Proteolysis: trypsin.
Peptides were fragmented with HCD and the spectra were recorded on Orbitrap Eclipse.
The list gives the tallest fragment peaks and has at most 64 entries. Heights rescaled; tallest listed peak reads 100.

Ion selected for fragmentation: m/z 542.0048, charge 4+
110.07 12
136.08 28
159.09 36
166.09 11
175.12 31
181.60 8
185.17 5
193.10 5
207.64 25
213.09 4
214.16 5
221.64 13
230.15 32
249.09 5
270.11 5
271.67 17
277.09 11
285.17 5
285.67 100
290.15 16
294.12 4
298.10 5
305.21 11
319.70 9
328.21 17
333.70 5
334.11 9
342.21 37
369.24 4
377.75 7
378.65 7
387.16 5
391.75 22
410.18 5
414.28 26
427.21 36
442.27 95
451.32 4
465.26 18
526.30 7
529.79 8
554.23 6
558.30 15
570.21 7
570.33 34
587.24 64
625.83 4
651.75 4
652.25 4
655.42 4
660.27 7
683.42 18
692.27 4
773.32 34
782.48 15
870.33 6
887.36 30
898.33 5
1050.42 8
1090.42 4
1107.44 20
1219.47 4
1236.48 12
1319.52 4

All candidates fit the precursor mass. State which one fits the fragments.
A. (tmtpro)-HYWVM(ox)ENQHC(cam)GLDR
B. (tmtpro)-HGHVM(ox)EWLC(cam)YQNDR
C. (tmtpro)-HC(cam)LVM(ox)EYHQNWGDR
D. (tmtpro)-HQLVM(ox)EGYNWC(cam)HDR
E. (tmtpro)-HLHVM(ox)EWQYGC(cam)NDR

Answer: D, (tmtpro)-HQLVM(ox)EGYNWC(cam)HDR.

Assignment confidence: 0.99
Peak assignments: H immonium (110.07) | Y immonium (136.08) | W immonium (159.09) | y1 (175.12) | b1^2 (221.64) | int M(ox)E-CO (249.09) | int M(ox)E (277.09) | b2^2 (285.67) | y2 (290.15) | y4^2 (294.12) | int C(cam)H (298.10) | cleaved tag (305.21) | b3-NH3^2 (333.70) | int M(ox)EG (334.11) | b3^2 (342.21) | y5-NH3^2 (378.65) | y5^2 (387.16) | b4^2 (391.75) | y3-NH3 (410.18) | a1 (414.28) | y3 (427.21) | b1 (442.27) | b5^2 (465.26) | b6^2 (529.79) | y8^2 (554.23) | b7^2 (558.30) | y4-NH3 (570.21) | b2 (570.33) | y4 (587.24) | a3 (655.42) | y10-CH4SO^2 (660.27) | b3 (683.42) | y10^2 (692.27) | y5 (773.32) | b4 (782.48) | y6-NH3 (870.33) | y6 (887.36) | y7 (1050.42) | y8-NH3 (1090.42) | y8 (1107.44) | y9-NH3 (1219.47) | y9 (1236.48) | y10-CH4SO (1319.52)